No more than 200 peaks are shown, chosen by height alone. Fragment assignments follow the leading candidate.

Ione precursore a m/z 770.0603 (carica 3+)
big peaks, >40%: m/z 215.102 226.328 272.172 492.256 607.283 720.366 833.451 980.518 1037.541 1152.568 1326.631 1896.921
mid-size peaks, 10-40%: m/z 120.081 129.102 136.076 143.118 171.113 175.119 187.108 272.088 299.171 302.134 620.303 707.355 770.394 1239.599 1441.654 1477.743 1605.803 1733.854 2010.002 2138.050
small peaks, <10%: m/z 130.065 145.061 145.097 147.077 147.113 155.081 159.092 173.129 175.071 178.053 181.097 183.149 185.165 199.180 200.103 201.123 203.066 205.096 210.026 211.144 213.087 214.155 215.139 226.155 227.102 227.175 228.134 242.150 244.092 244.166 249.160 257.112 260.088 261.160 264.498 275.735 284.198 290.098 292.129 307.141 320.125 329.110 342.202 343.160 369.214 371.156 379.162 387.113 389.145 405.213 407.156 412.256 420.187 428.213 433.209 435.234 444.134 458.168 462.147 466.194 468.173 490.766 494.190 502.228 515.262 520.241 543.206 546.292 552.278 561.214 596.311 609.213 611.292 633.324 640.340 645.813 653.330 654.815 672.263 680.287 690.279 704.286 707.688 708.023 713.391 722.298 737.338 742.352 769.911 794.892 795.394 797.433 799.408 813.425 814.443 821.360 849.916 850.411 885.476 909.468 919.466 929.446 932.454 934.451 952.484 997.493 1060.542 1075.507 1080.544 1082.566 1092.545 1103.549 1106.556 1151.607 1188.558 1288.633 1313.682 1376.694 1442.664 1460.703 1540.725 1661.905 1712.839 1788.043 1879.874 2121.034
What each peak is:
  175.119 y1
  1092.545 y8
  596.311 y9(2+)
  653.330 y10(2+)
  1376.694 y11
  1477.743 y12
  1605.803 y13
  1733.854 y14
  1896.921 y15
  2010.002 y16
  2138.050 y17
  171.113 b2
  299.171 b3
  412.256 b4
  799.408 y6-NH3
  1288.633 y10-NH3
  1460.703 y12-NH3
  794.892 y13-NH3(2+)
  2121.034 y17-NH3
  813.425 b7-H2O
  143.118 a2
  405.213 int QLY
  420.187 int YQQ
  120.081 immonium F
  136.076 immonium Y
  795.394 y13-NH3(2+) iso1
Ranking:
1) AVQLYQQTANVFENEERLR | good, 90%
Modifications: none
Calculated monoisotopic mass: 2307.1608 Da
Precursor mass error: -0.7 ppm
Observed mass: 2307.159 Da
Stretches of unproven order: A1-V2, F12-L18

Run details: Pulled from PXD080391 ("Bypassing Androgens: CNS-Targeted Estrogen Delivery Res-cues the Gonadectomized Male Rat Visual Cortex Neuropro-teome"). Origin (species): Rattus norvegicus. Experimental condition: strain: Brown Norway; material: visual cortex. Protein cleavage by trypsin. Measured on Orbitrap Exploris 480.